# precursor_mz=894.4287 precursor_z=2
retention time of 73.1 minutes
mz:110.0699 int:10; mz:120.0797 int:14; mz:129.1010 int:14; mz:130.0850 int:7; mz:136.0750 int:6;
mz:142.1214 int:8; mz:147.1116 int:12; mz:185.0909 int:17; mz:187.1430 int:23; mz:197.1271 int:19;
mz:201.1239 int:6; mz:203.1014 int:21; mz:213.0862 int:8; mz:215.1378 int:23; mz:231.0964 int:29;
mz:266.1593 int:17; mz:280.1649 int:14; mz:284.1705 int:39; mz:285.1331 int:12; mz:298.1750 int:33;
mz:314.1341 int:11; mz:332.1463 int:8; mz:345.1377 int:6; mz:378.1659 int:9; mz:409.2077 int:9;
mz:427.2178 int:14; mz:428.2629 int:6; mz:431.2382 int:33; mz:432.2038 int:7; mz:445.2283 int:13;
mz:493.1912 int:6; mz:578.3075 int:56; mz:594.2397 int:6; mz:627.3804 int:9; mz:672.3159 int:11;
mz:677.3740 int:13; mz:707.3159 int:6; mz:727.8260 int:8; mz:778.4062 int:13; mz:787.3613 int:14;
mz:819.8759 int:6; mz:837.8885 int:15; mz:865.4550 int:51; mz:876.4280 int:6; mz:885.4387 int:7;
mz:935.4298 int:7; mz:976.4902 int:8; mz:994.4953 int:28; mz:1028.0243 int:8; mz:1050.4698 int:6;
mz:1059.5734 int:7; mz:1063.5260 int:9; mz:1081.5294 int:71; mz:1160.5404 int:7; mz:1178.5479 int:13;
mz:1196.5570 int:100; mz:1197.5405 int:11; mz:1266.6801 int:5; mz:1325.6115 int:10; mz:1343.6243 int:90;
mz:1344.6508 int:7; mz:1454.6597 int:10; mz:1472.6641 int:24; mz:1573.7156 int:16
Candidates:
1. ITTEFDSESTVFFHK | almost certain
Modifications: none
Bond coverage: 13 of 14
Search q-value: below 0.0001
Taxon: Pisum sativum
Precursor neutral mass: 1786.843 Da
Order not fixed by the main ion series: S9-T10
Peak annotations:
147.1116 y1
284.1705 y2
431.2382 y3
578.3075 y4
677.3740 y5
865.4550 y7
994.4953 y8
1081.5294 y9
1196.5570 y10
1343.6243 y11
672.3159 y11(2+)
1472.6641 y12
1573.7156 y13
787.3613 y13(2+)
837.8885 y14(2+)
215.1378 b2
445.2283 b4
129.1010 y1-H2O
130.0850 y1-NH3
266.1593 y2-H2O
976.4902 y8-H2O
1063.5260 y9-H2O
1178.5479 y10-H2O
1325.6115 y11-H2O
1454.6597 y12-H2O
727.8260 y12-H2O(2+)
197.1271 b2-H2O
298.1750 b3-H2O
427.2178 b4-H2O
187.1430 a2
185.0909 int. TT-H2O
201.1239 int. TV
203.1014 int. TT
213.0862 int. TE-H2O
231.0964 int. TE
285.1331 int. FH
314.1341 int. TTE-H2O
332.1463 int. TTE
378.1659 int. TEF
432.2038 int. FFH
493.1912 int. TEFD
110.0699 H immonium
120.0797 F immonium

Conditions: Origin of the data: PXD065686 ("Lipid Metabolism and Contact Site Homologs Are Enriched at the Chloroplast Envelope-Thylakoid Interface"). Derived from Lathyrus oleraceus. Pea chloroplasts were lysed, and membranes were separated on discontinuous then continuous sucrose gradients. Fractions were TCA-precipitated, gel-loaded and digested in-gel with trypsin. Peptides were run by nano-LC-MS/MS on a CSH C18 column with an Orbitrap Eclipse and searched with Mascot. Recorded for this sample: material: chloroplast membrane fraction; extract: sucrose gradient membrane fraction, in-gel tryptic digest. Protease used: trypsin. The peptides were measured on Orbitrap Eclipse.